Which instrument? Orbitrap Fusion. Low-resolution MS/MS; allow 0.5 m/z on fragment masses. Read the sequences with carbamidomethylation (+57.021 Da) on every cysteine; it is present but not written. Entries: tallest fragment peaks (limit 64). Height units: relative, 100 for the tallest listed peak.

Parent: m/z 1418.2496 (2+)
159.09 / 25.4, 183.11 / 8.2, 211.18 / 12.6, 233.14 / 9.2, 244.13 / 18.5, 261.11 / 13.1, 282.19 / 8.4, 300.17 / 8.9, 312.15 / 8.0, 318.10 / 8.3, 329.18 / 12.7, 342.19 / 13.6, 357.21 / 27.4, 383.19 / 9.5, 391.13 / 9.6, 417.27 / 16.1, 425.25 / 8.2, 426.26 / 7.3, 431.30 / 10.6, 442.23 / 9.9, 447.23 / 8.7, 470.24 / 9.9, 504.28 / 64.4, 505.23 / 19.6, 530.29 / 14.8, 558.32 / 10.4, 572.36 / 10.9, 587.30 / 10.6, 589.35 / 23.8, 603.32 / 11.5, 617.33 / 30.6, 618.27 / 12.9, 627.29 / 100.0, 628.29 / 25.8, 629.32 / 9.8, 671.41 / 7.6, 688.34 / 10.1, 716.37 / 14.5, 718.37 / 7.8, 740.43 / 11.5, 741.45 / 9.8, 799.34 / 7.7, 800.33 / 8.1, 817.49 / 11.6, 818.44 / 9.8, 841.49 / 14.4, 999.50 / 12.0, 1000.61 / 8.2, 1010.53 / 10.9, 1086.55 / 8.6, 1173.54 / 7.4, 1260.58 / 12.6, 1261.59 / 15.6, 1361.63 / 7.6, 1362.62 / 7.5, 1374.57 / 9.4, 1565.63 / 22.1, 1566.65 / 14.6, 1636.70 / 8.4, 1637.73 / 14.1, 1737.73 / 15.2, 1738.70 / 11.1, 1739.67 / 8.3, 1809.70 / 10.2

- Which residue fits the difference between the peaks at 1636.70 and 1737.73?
  The distance between the peaks is 101.03, which fits the residue mass of threonine (T), 101.05.

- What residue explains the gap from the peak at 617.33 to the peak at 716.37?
  The spacing comes out at 99.04. That corresponds to valine (V), residue mass 99.07.

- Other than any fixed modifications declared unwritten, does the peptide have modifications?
  Modified: yes (a heavy SILAC label on K27).

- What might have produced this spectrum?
    FLWGIVTPLATAFGTSSSSATLPLMMK[Label:13C(6)15N(2)] (99%)

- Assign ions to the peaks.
  417.27 = y(3); 530.29 = y(4); 627.29 = y(5); 740.43 = y(6); 841.49 = y(7); 999.50 = y(9); 1086.55 = y(10); 1173.54 = y(11); 1260.58 = y(12); 1361.63 = y(13); 1565.63 = y(15); 1636.70 = y(16); 1737.73 = y(17); 261.11 = b(2); 447.23 = b(3); 504.28 = b(4); 617.33 = b(5); 716.37 = b(6); 817.49 = b(7); 799.34 = b(7)-H2O; 233.14 = a(2); 589.35 = a(5); 688.34 = a(6); 159.09 = immonium W; 505.23 = b(4) M+1; 618.27 = b(5) M+1; 628.29 = y(5) M+1; 1000.61 = y(9) M+1; 1362.62 = y(13) M+1; 1566.65 = y(15) M+1; 1738.70 = y(17) M+1

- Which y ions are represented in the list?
  y3, y4, y5, y6, y7, y9, y10, y11, y12, y13, y15, y16 and y17.

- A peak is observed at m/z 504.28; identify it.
  mz=504.28; ion=b(4); description=the first 4 residues (FLWG), charge 1+

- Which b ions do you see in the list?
  b2, b3, b4, b5, b6 and b7.

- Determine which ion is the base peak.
  You are looking at y(5) at m/z 627.29, which corresponds to the last 5 residues (PLMMK), charge 1+.